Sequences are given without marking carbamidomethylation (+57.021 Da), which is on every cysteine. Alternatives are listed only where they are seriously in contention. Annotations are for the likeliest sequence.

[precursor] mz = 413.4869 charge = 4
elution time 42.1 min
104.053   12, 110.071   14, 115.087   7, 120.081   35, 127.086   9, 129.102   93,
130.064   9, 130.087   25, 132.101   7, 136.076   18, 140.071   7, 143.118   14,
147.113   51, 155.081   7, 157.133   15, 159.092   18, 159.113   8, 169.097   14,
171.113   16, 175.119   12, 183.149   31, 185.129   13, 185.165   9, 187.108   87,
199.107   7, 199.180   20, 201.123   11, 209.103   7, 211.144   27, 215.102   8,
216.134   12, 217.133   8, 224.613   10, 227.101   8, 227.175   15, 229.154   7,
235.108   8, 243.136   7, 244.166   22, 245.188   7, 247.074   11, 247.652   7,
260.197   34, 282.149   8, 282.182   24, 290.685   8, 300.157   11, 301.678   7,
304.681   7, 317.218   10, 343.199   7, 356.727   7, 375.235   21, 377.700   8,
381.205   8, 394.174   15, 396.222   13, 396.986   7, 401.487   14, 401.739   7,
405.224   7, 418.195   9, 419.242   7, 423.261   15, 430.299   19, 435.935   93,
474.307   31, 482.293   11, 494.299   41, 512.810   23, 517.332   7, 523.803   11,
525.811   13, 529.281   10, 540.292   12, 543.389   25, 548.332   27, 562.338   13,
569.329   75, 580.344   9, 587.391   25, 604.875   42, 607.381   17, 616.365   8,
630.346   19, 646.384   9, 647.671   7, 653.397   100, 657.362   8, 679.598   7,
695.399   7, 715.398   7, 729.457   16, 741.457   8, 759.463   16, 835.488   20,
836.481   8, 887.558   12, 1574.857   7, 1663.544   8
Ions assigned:
| m/z | ion |
|---|---|
| 147.113 | y_1 +K |
| 260.197 | y_2 +L |
| 517.332 | y_5 +GSL |
| 646.384 | y_6 +E |
| 759.463 | y_7 +L |
| 887.558 | y_8 +K |
| 512.810 | y_9^2+ +H |
| 548.332 | y_10^2+ +A |
| 604.875 | y_11^2+ +L |
| 653.397 | y_12^2+ +P |
| 435.935 | y_12^3+ |
| 247.074 | b_2 +MD |
| 129.102 | y_1-H2O |
| 130.087 | y_1-NH3 |
| 741.457 | y_7-H2O |
| 282.182 | int. PLA |
| 300.157 | int. LEG |
| 419.242 | int. PLAH |
| 104.053 | M immonium |
| 110.071 | H immonium |
Best hit: MDVPLAHKLEGSLLK
Conf.: secure
Other possibilities: none in contention
Modifications: none | Theoretical neutral mass: 1649.9175 Da | Precursor mass error: +0.6 ppm | Cleavages seen: 11 of 14 | Stretches of unproven order: M1-D2, G11-L13

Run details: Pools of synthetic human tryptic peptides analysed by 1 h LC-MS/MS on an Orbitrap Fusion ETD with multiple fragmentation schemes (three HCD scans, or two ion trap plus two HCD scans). Conditions of this sample: run type: standard. Fragmentation was done with HCD. Source: synthetic peptides.